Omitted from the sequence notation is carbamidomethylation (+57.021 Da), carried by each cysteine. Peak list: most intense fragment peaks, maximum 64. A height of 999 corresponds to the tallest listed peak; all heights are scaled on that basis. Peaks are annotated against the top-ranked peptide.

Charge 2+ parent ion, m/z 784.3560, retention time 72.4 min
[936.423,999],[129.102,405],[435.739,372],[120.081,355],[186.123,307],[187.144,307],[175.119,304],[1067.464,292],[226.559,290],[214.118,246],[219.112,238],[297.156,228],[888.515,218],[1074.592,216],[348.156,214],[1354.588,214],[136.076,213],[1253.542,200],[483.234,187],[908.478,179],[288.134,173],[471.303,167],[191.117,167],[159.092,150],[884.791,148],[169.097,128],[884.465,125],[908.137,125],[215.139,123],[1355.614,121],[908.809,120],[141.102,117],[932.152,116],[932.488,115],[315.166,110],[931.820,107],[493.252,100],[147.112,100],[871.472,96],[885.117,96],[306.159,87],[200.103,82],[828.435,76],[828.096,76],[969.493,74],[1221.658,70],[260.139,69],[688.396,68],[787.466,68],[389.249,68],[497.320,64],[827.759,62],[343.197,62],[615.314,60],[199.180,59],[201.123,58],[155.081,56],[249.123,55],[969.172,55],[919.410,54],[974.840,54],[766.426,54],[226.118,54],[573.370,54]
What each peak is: y8 = 936.423; a2 = 186.123; y1 = 175.119; y9 = 1067.464; b2 = 214.118; b3-H2O = 297.156; y11 = 1354.588; immonium Y = 136.076; y10 = 1253.542; b4-H2O = 483.234; immonium W = 159.092; b3 = 315.166; y2 = 306.159
Likeliest peptide: NVTWMPSYGPEMR
Estimated confidence: 99%
PTMs: none
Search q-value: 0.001
From protein: 2-oxoacid:ferredoxin oxidoreductase, gamma subunit (Ferpe_0351, H9UAE9)
Another precursor seems to contribute: FAEFWTVDAINKK (2+, m/z 784.91): y1 = 147.112; b2 = 219.112; b3 = 348.156; y3 = 389.249; y5 = 573.370; y6 = 688.396; y7 = 787.466; y8 = 888.515; y9 = 1074.592; y10 = 1221.658

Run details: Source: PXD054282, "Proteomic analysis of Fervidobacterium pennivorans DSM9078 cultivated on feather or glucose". The biological material was derived from Fervidobacterium pennivorans DSM 9078. Recorded for this sample: strain: DSM 9078; genome: CP003260. Peptides were produced with trypsin as the protease. Measured on Orbitrap Exploris 480.